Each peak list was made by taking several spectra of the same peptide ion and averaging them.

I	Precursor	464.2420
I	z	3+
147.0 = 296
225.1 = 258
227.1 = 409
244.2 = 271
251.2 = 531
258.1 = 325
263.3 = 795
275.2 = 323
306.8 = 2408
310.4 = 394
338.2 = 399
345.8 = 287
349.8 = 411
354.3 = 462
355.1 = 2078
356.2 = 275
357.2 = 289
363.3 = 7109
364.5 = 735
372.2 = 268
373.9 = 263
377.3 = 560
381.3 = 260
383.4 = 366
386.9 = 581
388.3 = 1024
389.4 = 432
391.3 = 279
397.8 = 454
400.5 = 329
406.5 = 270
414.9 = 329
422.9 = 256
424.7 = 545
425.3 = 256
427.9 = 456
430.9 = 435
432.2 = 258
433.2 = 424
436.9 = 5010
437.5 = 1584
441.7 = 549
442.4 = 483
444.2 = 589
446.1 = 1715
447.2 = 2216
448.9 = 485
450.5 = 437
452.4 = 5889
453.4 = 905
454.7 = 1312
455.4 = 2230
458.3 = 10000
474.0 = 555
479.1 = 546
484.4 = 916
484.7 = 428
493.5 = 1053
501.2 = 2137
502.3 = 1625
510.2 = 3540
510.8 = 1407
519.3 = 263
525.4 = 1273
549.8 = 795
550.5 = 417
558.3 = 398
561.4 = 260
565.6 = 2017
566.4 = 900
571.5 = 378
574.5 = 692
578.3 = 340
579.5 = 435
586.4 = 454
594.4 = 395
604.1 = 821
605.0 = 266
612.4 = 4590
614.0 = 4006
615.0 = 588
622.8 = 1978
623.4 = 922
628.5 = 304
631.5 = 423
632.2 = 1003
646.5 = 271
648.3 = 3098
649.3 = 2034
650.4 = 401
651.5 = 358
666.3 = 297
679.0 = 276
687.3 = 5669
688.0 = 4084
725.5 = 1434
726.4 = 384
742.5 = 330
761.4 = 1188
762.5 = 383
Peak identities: y2 +QK = 275.2; y3 +I = 388.3; y4 +H = 525.4; y5 +S = 612.4; y5(2+) = 306.8; y6 +I = 725.5; y6(2+) = 363.3; y7(2+) +F = 436.9; y8(2+) +F = 510.2; y10(2+) +DQ = 632.2; b2 +QD = 244.2; b3 +Q = 372.2; b4 +F = 519.3; b5 +F = 666.3; y9-18(2+) = 565.6; b6-18 = 761.4; b8-18(2+) = 493.5; b10-18(2+) = 614.0; b3-17 or y6-17(2+) = 355.1; b4-18 or y8-18(2+) = 501.2; b10(2+) or y10-18(2+) = 622.8; precursor-18(3+) = 458.3; y6 isotope = 726.4; b6-18 isotope = 762.5
Peptide: QDQFFISHIQK
Confidence: firm, 99%
Could also be: nothing close
Bonds covered: 9 of 10; Protein match: Uncharacterized helicase C694.02 (SPAC694.02, Q9P7T8); Residues: 470-480; Taxon: Schizosaccharomyces pombe

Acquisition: The sample comes from Schizosaccharomyces pombe. Fragmentation used: CID. Low-resolution MS/MS; allow 0.5 m/z on fragment masses.